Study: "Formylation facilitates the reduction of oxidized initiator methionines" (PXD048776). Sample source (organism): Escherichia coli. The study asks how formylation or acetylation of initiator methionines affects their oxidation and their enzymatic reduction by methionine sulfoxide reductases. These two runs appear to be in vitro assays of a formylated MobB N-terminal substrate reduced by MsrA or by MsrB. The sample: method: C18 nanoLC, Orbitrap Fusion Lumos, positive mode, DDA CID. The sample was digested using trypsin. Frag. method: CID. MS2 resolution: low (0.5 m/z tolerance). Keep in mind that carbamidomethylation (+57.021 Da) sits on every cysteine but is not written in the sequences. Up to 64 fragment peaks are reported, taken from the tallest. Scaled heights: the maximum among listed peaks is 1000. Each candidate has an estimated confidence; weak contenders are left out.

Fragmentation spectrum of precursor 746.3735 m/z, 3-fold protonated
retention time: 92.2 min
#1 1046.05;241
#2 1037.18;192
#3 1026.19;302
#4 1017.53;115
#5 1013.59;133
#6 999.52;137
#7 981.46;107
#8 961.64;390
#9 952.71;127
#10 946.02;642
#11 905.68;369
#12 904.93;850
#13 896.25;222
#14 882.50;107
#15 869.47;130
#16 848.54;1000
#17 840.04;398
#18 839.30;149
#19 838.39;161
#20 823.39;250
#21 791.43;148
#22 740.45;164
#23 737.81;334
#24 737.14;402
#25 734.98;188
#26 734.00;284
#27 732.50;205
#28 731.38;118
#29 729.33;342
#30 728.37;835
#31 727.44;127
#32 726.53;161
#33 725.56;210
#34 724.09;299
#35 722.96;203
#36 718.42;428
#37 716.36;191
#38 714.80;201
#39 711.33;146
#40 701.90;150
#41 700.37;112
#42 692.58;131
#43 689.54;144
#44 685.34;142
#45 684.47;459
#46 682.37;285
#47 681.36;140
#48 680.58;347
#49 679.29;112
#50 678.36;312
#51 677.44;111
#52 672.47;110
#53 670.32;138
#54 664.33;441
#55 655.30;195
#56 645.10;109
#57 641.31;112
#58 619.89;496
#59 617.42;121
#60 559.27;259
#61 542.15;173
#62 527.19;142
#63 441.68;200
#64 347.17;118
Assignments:
347.17 y3+
559.27 y5+
882.50 y7+
619.89 y10++
677.44 y11++
734.00 y12++
791.43 y13++
848.54 y14++
904.93 y15++
961.64 y16++
1026.19 y17++
684.47 y17+++
999.52 b9+
678.36 b12++
840.04 b14++
946.02 b16++
1046.05 b18++
740.45 prec-H2O+++
Suggested sequence: ADELLNDLDKLDHWPDTVK
Confidence in the match: firm, 99%
Modified residues: none | Chemical formula: C99H153N25O34 | Calculated mass: 2236.1012 Da | Explained intensity: 40% | Backbone bonds with an ion: 12 of 18 | Residues whose order the peaks leave open: A1-D2, K10-D12, H13-W14, P15-D16, T17-V18